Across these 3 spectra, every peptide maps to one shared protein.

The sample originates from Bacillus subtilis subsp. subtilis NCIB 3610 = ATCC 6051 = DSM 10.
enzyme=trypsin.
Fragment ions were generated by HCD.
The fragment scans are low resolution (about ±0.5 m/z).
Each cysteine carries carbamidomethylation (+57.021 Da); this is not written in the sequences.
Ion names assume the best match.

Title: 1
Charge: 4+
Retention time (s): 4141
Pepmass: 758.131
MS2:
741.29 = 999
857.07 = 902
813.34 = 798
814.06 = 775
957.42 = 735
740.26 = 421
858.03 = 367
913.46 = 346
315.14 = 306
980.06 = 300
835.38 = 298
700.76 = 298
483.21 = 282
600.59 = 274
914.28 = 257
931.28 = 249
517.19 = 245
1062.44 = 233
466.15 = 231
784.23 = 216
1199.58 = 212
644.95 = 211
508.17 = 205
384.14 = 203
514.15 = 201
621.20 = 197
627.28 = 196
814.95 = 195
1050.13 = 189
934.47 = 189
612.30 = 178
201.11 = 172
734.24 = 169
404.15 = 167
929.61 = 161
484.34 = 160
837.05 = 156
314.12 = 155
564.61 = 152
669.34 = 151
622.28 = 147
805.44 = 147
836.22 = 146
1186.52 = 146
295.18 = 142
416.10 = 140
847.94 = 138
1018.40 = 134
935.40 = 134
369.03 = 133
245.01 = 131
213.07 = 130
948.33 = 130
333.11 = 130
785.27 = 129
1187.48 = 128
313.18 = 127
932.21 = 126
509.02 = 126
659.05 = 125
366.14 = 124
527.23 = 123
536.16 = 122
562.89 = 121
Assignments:
857.07	y15^2
813.34	y14^2
957.42	y17^2
913.46	y16^2
835.38	y7
483.21	b5
1062.44	y9
466.15	b5-17 or b8^2
784.23	b7
1199.58	y10
508.17	y4
384.14	b4
621.20	y5
1050.13	y18^2
934.47	y8
734.24	y6
669.34	b6
836.22	y7 13C
1186.52	b10-18
935.40	y8 13C
785.27	b7 13C
313.18	b3
366.14	b4-18
Ranked matches: {"NPTAVWDFWSLSPESLHQVTILMSDR": "high, 99%"}

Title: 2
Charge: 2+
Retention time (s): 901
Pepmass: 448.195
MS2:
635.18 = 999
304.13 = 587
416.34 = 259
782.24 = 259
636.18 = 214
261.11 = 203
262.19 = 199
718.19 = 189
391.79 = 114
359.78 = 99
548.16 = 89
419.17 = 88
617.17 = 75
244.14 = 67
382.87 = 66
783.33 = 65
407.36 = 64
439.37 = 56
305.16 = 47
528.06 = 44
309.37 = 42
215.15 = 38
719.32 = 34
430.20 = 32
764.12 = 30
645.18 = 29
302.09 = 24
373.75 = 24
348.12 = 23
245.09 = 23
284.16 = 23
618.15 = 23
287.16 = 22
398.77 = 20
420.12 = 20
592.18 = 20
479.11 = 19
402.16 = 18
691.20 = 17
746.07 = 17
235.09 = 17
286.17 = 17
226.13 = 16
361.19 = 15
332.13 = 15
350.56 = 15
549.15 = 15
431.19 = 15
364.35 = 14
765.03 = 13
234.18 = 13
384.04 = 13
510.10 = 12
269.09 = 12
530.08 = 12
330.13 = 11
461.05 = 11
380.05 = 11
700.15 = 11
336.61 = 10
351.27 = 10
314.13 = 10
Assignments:
635.18	y5
304.13	y2
782.24	y6
636.18	y5 13C
261.11	b2
391.79	y6^2
548.16	y4
419.17	y3
617.17	y5-18
783.33	y6 13C
348.12	b3
287.16	y2-17
420.12	y3 13C
549.15	y4 13C
Ranked matches: {"LM[+15.9949]SEDER": "high, 99%"}

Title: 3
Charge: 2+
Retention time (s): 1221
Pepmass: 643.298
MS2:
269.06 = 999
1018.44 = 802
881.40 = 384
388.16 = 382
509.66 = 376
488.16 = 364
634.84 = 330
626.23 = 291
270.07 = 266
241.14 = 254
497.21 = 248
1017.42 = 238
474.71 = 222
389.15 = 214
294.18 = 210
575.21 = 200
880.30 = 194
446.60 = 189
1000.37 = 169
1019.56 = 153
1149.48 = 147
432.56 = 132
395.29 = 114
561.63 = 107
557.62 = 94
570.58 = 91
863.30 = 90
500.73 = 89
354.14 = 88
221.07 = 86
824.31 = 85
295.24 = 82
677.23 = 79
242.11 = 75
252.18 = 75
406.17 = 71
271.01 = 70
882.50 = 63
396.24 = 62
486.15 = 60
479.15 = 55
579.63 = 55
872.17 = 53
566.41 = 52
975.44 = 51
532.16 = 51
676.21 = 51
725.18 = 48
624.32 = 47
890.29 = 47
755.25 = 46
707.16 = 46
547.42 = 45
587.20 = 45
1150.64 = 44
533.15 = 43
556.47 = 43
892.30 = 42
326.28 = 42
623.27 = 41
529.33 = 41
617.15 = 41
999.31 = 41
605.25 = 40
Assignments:
269.06	b2
388.16	b3-18
509.66	y9^2
241.14	a2
1017.42	y9
294.18	y2
575.21	y10^2
880.30	y8
1000.37	y9-17
395.29	y3
863.30	a8 or y8-17
406.17	b3
532.16	y4
676.21	y6
Ranked matches: {"HMHGFGSHTFK": "high, 99%"}

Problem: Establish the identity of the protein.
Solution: Vegetative catalase (katA, P26901).

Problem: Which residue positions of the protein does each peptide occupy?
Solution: NPTAVWDFWSLSPESLHQVTILMSDR (157-182), HMHGFGSHTFK (190-200), LMSEDER (427-433).

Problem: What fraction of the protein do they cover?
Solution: 44 of the 483 residues, or 9%.